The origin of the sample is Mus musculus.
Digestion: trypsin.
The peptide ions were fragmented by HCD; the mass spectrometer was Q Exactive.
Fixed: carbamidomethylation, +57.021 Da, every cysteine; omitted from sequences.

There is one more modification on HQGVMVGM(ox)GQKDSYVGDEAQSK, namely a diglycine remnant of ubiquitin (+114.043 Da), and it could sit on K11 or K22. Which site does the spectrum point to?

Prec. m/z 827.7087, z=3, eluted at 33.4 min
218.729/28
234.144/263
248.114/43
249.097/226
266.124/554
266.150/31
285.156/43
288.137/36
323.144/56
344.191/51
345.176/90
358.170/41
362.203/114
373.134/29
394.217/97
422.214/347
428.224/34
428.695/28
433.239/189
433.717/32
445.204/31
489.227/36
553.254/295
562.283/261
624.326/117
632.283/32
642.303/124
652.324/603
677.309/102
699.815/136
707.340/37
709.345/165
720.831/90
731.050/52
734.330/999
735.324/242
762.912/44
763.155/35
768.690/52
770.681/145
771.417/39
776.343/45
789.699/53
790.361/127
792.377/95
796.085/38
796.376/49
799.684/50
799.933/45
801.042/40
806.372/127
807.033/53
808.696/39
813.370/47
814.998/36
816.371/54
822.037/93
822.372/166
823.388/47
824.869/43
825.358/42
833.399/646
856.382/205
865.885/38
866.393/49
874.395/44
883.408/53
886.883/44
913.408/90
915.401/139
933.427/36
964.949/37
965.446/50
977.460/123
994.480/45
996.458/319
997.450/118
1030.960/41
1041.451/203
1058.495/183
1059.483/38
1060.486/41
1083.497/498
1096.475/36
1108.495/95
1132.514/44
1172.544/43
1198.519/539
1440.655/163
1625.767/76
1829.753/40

HQGVMVGM(ox)GQK(gg)DSYVGDEAQSK, modified at K11. y(7)+ at 734.330, y(8)+ at 833.399 and y(11)+ at 1198.519 can be explained by K11 but not by K22.

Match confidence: very high, 99%
Labelled peaks: 234.144: y(2)+ +SK, 362.203: y(3)+ +Q, 433.239: y(4)+ +A, 562.283: y(5)+ +E, 677.309: y(6)+ +D, 734.330: y(7)+ +G, 833.399: y(8)+ +V, 996.458: y(9)+ +Y, 1083.497: y(10)+ +S, 1198.519: y(11)+ +D, 1440.655: y(12)+ +K(gg), 720.831: y(12)++, 813.370: y(14)++ +GQ, 886.883: y(15)++ +M(ox), 915.401: y(16)++ +G, 1108.495: y(20)++, 266.124: b(2)+ +HQ, 323.144: b(3)+ +G, 422.214: b(4)+ +V, 553.254: b(5)+ +M, 652.324: b(6)+ +V, 709.345: b(7)+ +G, 856.382: b(8)+ +M(ox), 428.695: b(8)++, 913.408: b(9)+ +G, 1041.451: b(10)+ +Q, 642.303: b(11)++ +K(gg), 699.815: b(12)++ +D, 824.869: b(14)++ +SY, 874.395: b(15)++ +V, 344.191: y(3)-H2O+, 345.176: y(3)-NH3+, 816.371: y(8)-NH3+, 776.343: y(13)-NH3++, 248.114: b(2)-H2O+, 249.097: b(2)-NH3+, 792.377: b(8)-CH4SO+, 977.460: b(10)-CH4SO+, 865.885: b(15)-NH3++, 394.217: a(4)+, 624.326: a(6)+, 806.372: prec-CH4SO+++, 822.037: prec-NH3+++, 285.156: internal QGV, 288.137: internal GVM, 358.170: internal K(gg)D, 373.134: internal GDEA, 428.224: internal GQK(gg), 445.204: internal K(gg)DS, 822.372: prec-NH3+++ isotope, 866.393: b(15)-NH3++ isotope